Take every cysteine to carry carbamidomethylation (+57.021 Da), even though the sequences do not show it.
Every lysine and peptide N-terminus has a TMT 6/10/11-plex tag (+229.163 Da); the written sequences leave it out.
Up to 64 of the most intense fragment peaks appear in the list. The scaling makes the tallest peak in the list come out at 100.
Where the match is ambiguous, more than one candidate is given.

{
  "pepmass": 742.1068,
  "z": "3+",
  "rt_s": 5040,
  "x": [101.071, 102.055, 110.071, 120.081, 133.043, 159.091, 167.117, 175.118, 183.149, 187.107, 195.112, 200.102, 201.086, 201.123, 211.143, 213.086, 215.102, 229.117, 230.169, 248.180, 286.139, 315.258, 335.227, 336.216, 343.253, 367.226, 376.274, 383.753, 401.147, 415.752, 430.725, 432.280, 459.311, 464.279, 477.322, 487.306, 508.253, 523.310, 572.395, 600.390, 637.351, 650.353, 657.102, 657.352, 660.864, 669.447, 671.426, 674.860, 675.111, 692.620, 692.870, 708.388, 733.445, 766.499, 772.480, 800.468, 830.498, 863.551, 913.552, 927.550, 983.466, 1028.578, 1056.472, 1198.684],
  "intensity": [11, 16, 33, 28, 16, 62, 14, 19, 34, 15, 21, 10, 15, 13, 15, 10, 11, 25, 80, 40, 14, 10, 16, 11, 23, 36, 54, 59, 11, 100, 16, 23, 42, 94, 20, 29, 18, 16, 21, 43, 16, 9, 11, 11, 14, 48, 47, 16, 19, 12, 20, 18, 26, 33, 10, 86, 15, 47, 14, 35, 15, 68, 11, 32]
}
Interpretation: LGSIAEIDLGVPPPIM[Oxidation]K
Match confidence: 0.99
Formula: C96[13C]8H176N20[15N]2O28S; Theoretical neutral mass: 2223.2954 Da; Error: +1.4 ppm; Intensity explained: 71%; Taxon: Mus musculus
Fragment ions: 376.274 y(1) +K; 523.310 y(2) +M[Oxidation]; 733.445 y(4) +PI; 367.226 y(4)(2+); 830.498 y(5) +P; 415.752 y(5)(2+); 927.550 y(6) +P; 464.279 y(6)(2+); 343.253 b(1) +L; 487.306 b(3) +GS; 600.390 b(4) +I; 671.426 b(5) +A; 800.468 b(6) +E; 913.552 b(7) +I; 1028.578 b(8) +D; 1198.684 b(10) +LG; 669.447 y(4)-64; 335.227 y(4)-64(2+); 766.499 y(5)-64; 383.753 y(5)-64(2+); 863.551 y(6)-64; 432.280 y(6)-64(2+); 315.258 a(1); 459.311 a(3); 572.395 a(4); 167.117 internal PP-28; 183.149 internal PI-28; 195.112 internal PP; 201.086 internal AE; 201.123 internal SI; 211.143 internal PI; 229.117 internal ID; 286.139 internal DLG; 102.055 imm(E); 230.169 cleaved tag

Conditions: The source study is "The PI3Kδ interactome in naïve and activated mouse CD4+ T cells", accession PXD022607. The sample material stems from Mus musculus. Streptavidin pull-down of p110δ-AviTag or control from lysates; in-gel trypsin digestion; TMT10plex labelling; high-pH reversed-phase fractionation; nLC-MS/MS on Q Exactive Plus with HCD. The proteins underwent trypsin digestion. MS instrument: Q Exactive Plus | fragmentation: HCD.